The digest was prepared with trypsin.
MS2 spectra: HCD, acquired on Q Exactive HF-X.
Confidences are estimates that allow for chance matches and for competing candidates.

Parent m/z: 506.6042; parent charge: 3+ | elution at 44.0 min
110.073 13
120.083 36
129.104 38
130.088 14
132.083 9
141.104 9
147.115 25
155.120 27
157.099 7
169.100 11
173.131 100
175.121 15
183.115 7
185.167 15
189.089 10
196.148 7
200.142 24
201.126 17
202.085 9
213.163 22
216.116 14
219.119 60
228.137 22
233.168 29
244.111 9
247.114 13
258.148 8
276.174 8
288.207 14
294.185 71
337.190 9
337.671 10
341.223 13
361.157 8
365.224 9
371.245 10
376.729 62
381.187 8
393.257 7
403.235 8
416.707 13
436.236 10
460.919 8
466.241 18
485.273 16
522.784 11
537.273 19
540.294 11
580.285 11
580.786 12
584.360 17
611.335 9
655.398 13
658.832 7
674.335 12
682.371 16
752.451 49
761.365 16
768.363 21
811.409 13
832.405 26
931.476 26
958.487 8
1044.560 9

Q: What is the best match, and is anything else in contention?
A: M[Oxidation]VNLIVASHGDFAK, 99%

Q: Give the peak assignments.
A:
147.115 y1
365.224 y3
183.115 y3++
537.273 y5
674.335 y6
337.671 y6++
761.365 y7
381.187 y7++
832.405 y8
416.707 y8++
931.476 y9
466.241 y9++
1044.560 y10
522.784 y10++
247.114 b2
361.157 b3
129.104 y1-H2O
130.088 y1-NH3
200.142 y2-H2O
201.126 y2-NH3
219.119 a2
485.273 p-CH4SO+++
341.223 NLI internal
110.073 immonium H
120.083 immonium F
Looks chimeric with: SIGVSNFEAAHLDR (3+), giving y1 175.121, b3 258.148, y3 403.235, y4 540.294, y5 611.335, y6 682.371, y8 958.487